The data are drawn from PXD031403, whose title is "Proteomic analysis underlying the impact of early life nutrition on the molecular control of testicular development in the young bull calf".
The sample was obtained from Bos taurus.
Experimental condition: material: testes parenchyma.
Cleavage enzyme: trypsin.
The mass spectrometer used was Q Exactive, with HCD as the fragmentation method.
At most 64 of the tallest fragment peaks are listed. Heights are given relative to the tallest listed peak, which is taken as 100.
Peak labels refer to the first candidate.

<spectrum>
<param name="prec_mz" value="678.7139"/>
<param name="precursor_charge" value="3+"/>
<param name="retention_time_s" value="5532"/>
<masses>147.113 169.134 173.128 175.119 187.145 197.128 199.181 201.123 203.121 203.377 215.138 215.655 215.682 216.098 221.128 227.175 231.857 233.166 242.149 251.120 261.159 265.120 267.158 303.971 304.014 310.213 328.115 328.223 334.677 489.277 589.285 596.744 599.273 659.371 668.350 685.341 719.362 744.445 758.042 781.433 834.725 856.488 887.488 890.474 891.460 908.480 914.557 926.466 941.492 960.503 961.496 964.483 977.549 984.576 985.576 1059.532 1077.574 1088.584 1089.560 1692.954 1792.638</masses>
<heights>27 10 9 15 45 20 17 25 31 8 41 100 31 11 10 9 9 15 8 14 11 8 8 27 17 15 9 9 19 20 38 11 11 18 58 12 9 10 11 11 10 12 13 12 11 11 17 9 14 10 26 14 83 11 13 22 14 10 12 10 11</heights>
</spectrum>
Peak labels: 175.119: y1 | 668.350: y6 | 334.677: y6^2 | 781.433: y7 | 977.549: y9 | 489.277: y9^2 | 215.138: b2 | 328.223: b3 | 197.128: b2-H2O | 310.213: b3-H2O | 187.145: a2
Candidates:
1. TLLATVDETIPVLPASTHR, 0.90
Molecular formula: C90H152N24O29 | Precursor mass error: +2.0 ppm | Backbone bonds with an ion: 6 of 18 | Taxon: Bos taurus | Observed mass: 2033.120 Da | Order taken from the database: T1-L2, A4-I10, P11-V12, P14-H18